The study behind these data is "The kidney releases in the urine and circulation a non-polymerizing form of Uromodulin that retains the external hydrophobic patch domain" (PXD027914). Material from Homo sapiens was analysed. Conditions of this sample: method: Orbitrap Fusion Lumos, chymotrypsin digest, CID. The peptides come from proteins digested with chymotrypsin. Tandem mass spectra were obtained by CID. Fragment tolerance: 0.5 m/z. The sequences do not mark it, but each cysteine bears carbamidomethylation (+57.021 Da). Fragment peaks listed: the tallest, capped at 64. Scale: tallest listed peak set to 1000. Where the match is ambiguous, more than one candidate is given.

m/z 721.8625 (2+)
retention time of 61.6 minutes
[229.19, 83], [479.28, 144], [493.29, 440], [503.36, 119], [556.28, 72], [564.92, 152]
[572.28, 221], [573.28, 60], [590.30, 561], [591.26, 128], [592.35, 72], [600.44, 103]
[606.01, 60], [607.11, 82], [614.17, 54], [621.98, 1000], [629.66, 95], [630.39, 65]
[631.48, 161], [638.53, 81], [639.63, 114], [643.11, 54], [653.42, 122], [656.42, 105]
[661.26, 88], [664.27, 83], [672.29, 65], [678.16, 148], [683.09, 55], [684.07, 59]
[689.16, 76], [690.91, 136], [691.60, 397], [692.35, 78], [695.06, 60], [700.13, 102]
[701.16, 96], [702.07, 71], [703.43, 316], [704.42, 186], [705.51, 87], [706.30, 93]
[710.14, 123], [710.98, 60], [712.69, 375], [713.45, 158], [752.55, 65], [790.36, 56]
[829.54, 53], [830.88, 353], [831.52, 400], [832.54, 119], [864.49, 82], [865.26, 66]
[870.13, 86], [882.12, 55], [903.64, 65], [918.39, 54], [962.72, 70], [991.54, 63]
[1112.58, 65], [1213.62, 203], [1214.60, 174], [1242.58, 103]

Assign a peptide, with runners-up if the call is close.
1. SIPKVQVSDSGYY | 99%

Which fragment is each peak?
621.98: y11++
631.48: b12++
653.42: b6
691.60: y6
712.69: precursor-H2O++
752.55: b7
790.36: y7
918.39: y8
1242.58: y11

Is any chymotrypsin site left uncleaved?
1 left uncut: after Y12.

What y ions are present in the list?
y6, y7, y8 and y11.

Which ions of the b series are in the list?
b6, b7 and b12.